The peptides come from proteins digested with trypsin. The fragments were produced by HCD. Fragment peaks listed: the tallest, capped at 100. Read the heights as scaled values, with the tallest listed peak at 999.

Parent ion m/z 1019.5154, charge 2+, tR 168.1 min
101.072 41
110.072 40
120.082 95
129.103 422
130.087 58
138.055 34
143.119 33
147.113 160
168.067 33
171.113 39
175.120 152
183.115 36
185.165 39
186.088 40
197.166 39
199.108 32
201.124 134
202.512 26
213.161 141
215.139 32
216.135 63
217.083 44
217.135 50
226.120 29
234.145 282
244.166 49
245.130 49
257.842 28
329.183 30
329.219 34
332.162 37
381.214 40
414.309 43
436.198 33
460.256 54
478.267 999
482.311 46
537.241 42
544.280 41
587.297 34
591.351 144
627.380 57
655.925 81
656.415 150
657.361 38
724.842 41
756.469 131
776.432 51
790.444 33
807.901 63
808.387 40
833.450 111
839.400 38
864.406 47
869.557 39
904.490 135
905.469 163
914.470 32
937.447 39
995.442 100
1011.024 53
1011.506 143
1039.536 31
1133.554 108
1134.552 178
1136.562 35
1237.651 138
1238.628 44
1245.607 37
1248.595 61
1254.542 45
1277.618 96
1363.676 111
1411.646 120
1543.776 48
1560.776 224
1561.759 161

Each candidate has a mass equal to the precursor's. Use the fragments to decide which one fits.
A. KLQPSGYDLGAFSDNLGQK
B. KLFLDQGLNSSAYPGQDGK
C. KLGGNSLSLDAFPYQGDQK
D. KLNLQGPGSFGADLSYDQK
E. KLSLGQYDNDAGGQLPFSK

(E)

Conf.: 0.99
Ions assigned: 147.11 y1+ | 234.15 y2+ | 381.21 y3+ | 478.27 y4+ | 591.35 y5+ | 776.43 y7+ | 833.45 y8+ | 904.49 y9+ | 1133.55 y11+ | 1248.60 y12+ | 1411.65 y13+ | 329.22 b3+ | 627.38 b6+ | 790.44 b7+ | 905.47 b8+ | 1134.55 b10+ | 1560.78 b15+ | 129.10 y1-H2O+ | 130.09 y1-NH3+ | 216.14 y2-H2O+ | 460.26 y4-H2O+ | 937.45 b18-H2O++ | 143.12 int(LG-CO) | 171.11 int(LG) | 183.12 int(LS-H2O) | 186.09 int(GQ) | 201.12 int(LS) | 217.14 int(PF-CO) | 245.13 int(PF) | 332.16 int(PFS) | 101.07 Q immonium | 120.08 F immonium